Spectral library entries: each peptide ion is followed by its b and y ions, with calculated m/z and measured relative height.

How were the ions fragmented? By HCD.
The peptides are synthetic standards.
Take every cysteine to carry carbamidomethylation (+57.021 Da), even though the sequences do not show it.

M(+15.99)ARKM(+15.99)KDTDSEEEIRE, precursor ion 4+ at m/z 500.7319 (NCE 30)
148.060 6 y1
304.162 45 y2
370.507 4 b9^3+
399.518 8 b10^3+
417.246 88 y3
442.532 12 b11^3+
447.220 2 b7^2+
485.547 10 b12^3+
497.744 8 b8^2+
546.288 100 y4
555.258 31 b9^2+
598.774 43 b10^2+
618.289 4 b15^3+
663.295 49 b11^2+
675.331 88 y5
727.816 18 b12^2+
792.337 6 b13^2+
804.373 6 y6
891.405 4 y7

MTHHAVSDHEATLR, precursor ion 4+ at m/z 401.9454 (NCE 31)
175.119 43 y1
195.129 1 y3^2+
233.095 5 b2
254.110 2 b4^2+
288.203 12 y2
289.629 4 b5^2+
310.154 2 y8^3+
339.163 2 b6^2+
339.484 4 b9^3+
363.698 44 y6^2+
370.154 9 b3
382.498 4 b10^3+
389.251 33 y3
412.542 20 y11^3+
440.193 7 b8^2+
458.229 41 y12^3+
460.288 100 y4
464.728 44 y8^2+
491.911 40 y13^3+
507.213 6 b4
508.722 5 b9^2+
514.262 24 y9^2+
549.781 46 y10^2+
578.250 5 b5
589.330 73 y5
618.310 78 y11^2+
726.389 20 y6
841.416 6 y7
879.378 6 b8
928.448 22 y8
1027.517 17 y9
1098.554 7 y10

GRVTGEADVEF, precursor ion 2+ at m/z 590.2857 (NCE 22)
166.086 55 y1
295.129 27 y2
313.198 1 b3
336.177 1 b7^2+
393.691 22 b8^2+
394.197 9 y3
414.246 3 b4
443.225 39 b9^2+
507.746 45 b10^2+
509.224 1 y4
580.261 1 y5
600.310 11 b6
671.347 11 b7
786.374 68 b8
885.442 100 b9
1014.485 67 b10